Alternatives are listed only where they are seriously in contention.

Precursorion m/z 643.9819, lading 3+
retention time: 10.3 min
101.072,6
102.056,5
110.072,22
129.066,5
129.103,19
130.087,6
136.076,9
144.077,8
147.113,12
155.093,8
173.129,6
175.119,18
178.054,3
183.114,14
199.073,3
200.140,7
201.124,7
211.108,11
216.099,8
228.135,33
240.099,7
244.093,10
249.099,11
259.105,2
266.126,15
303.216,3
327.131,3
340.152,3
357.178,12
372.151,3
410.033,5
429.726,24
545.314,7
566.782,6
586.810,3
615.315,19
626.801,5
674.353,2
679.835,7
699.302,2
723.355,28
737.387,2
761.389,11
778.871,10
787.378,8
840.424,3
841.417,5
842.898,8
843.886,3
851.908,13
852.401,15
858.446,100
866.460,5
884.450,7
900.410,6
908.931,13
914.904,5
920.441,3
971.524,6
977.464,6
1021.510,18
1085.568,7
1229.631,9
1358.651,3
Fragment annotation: 175.119 -> y(1); 303.216 -> y(2); 545.314 -> y(4); 674.353 -> y(5); 761.389 -> y(6); 858.446 -> y(7); 429.726 -> y(7)(2+); 971.524 -> y(8); 1085.568 -> y(9); 586.810 -> y(10)(2+); 1229.631 -> y(11); 615.315 -> y(11)(2+); 1358.651 -> y(12); 679.835 -> y(12)(2+); 723.355 -> y(13)(2+); 787.378 -> y(14)(2+); 851.908 -> y(15)(2+); 908.931 -> y(16)(2+); 228.135 -> b(2); 357.178 -> b(3); 840.424 -> y(7)-H2O; 841.417 -> y(7)-NH3; 778.871 -> y(14)-NH3(2+); 842.898 -> y(15)-H2O(2+); 900.410 -> y(16)-NH3(2+); 211.108 -> b(2)-NH3; 340.152 -> b(3)-NH3; 200.140 -> a(2); 216.099 -> internal-QS; 244.093 -> internal-NE; 259.105 -> internal-GSN; 372.151 -> internal-NEQ; 101.072 -> Q immonium; 102.056 -> E immonium
Top candidate: INEQSEGSNLPSEQNKR
Match confidence: near certain, 99%
Not ruled out: nothing close
Modifications: none
Error: +2.6 ppm
Matched intensity: 63%
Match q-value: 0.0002
From protein: Regulator of chromosome condensation, putative (PF3D7_0711500, C0H4M6)
Position in protein: 573-589
Taxon: Plasmodium falciparum
Measured neutral mass: 1928.924 Da

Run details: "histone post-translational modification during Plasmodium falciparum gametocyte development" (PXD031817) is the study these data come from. The sample was obtained from Plasmodium falciparum 3D7. Experimental condition: strain: 3D7; material: gametocytes; extract: acid-extracted histones, in-gel digest. The proteins had been digested by trypsin. The instrument used was Q Exactive Plus.